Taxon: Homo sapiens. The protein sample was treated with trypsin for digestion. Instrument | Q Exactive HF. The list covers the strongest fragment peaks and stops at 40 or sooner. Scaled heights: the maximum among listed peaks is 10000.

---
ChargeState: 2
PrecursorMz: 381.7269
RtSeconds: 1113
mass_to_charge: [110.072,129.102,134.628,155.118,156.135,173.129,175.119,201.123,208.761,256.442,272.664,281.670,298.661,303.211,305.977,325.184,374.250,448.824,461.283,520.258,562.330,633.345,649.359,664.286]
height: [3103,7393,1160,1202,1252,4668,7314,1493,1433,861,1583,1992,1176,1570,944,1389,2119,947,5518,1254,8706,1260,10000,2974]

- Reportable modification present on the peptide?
  No, none to report.

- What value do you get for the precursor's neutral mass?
  Mass (neutral) 761.439 Da, computed as (m/z − 1.00728) × 2.

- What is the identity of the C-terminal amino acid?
  The residue is arginine (R).

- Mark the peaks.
  173.13 a2 | 175.12 y1 | 201.12 b2 | 272.66 y5-18(2+) | 281.67 y5(2+) | 303.21 y2 | 325.18 y6(2+) | 374.25 y3 | 461.28 y4 | 562.33 y5 | 649.36 y6

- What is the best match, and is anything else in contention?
  LSTSAKR (confidence 0.99)